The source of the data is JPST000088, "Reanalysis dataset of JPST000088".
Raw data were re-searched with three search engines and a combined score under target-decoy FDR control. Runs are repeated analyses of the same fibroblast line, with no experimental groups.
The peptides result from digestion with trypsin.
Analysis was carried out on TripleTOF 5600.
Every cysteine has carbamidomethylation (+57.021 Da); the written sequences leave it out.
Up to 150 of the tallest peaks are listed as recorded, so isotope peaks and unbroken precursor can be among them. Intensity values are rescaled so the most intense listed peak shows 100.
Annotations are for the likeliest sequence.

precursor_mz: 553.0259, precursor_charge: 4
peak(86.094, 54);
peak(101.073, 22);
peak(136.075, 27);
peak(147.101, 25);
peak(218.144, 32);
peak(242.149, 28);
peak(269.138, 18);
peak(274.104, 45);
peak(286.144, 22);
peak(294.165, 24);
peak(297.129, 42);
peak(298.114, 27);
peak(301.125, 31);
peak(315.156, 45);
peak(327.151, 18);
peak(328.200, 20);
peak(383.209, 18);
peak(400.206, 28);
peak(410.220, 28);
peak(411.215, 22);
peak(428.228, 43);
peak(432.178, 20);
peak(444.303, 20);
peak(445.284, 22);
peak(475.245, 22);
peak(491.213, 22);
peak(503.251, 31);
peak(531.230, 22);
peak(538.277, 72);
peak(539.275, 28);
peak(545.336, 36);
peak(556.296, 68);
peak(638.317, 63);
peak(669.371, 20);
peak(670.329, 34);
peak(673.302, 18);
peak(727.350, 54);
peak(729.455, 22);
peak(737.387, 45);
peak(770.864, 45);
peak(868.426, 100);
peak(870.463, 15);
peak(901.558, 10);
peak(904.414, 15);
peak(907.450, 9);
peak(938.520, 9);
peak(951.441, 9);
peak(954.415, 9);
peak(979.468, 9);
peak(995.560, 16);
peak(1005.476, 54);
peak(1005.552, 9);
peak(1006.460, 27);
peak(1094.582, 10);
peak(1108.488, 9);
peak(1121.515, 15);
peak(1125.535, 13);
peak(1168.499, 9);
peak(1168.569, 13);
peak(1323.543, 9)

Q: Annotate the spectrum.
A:
475.245 y4
638.317 y5
737.387 y6
868.426 y7
1005.476 y8
503.251 y8²⁺
1168.569 y9
727.350 y12²⁺
770.864 y13²⁺
428.228 b3
556.296 b4
669.371 b5
328.200 y3-H2O
297.129 b2-H2O
298.114 b2-NH3
410.220 b3-H2O
538.277 b4-H2O
101.073 a1
242.149 int IQ
274.104 int SDA
86.094 imm. L/I
136.075 imm. Y
539.275 b4-H2O isotope

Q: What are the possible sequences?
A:
* QWIQISDAVYHMVYEQAK [0.99]

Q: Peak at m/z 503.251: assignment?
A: The peak at m/z 503.251 belongs to y8²⁺, i.e. the last 8 residues (HMVYEQAK), charge 2+.

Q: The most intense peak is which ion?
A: The peak at m/z 868.426 is assigned to y7, which represents the last 7 residues (MVYEQAK), charge 1+.

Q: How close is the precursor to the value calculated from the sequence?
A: The theoretical m/z is 553.0241, which gives an error of +3.2 ppm.